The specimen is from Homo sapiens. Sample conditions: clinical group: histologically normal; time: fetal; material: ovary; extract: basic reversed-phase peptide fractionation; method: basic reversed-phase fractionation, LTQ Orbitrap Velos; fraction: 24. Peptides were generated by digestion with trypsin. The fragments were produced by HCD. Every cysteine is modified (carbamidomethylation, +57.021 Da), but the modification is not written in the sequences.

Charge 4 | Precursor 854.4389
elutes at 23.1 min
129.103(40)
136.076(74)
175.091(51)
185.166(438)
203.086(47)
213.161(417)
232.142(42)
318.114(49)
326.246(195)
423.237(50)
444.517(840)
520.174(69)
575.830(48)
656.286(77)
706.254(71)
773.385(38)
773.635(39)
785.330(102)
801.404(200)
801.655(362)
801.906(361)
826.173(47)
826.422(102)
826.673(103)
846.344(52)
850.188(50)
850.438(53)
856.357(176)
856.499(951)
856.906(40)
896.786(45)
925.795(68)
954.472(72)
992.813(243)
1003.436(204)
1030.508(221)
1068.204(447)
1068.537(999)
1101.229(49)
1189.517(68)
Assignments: 423.237: y3 +FTR | 954.472: y24³⁺ | 992.813: y25³⁺ +D | 1030.508: y26³⁺ +L | 1068.204: y27³⁺ +L | 801.404: y27⁴⁺ | 1101.229: y28³⁺ +V | 826.173: y28⁴⁺ | 213.161: b2 +IV | 326.246: b3 +L | 185.166: a2 | 850.188: precursor-NH3⁴⁺ | 136.076: Imm-Y | 801.655: y27⁴⁺+i | 801.906: y27⁴⁺+2i | 826.422: y28⁴⁺+i | 826.673: y28⁴⁺+2i | 850.438: precursor-NH3⁴⁺+i | 1068.537: y27³⁺+i
Top hit: IVLLDSSLEYKKGESQTDIEITREEDFTR
Match probability: 60%
Lower-ranked matches: other, 40%
Neutral mass: 3413.726 Da